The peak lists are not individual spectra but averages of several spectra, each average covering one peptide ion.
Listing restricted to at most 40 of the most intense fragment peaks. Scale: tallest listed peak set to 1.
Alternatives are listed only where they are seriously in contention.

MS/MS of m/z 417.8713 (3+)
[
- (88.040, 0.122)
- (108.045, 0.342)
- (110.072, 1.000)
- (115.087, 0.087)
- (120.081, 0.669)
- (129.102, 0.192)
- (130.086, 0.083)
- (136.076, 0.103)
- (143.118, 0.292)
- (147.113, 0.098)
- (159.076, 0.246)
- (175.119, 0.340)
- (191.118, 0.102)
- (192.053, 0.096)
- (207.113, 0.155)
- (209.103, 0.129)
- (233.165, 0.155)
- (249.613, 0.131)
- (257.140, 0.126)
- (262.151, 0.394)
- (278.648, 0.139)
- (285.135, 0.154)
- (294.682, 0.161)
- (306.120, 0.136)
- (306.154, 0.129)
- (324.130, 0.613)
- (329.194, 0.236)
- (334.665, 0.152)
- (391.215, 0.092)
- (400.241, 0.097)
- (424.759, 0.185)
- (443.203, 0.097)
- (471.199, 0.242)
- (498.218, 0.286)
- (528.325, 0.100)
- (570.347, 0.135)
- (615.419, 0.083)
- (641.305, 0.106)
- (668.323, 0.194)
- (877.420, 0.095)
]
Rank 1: DAHFIGLRS(ph)R 99%
Modifications: phosphorylation on S9
Formula: C51H83N18O17P
Theoretical neutral mass: 1250.5921 Da
Backbone bonds with an ion: 6 of 9
Protein match: D-3-phosphoglycerate dehydrogenase (serA, P0A9T0)
Location: 53-62
Organism: Escherichia coli
Stretches of unproven order: D1-H3, R8-S9
Marked peaks: a1 88.040 | imm H 110.072 | imm F 120.081 | a2 159.076 | y1 175.119 | int. AH 209.103 | y3²⁺ 249.613 | int. HF-CO 257.140 | int. HF 285.135 | b3-H2O 306.120 | y4²⁺ 306.154 | b3 324.130 | y5²⁺ 334.665 | y3-H3PO4 400.241 | a4 443.203 | b4 471.199 | y3 498.218 | y5-H3PO4 570.347 | b6 641.305 | y5 668.323

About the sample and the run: Organism: Escherichia coli. Fragmentation used: HCD.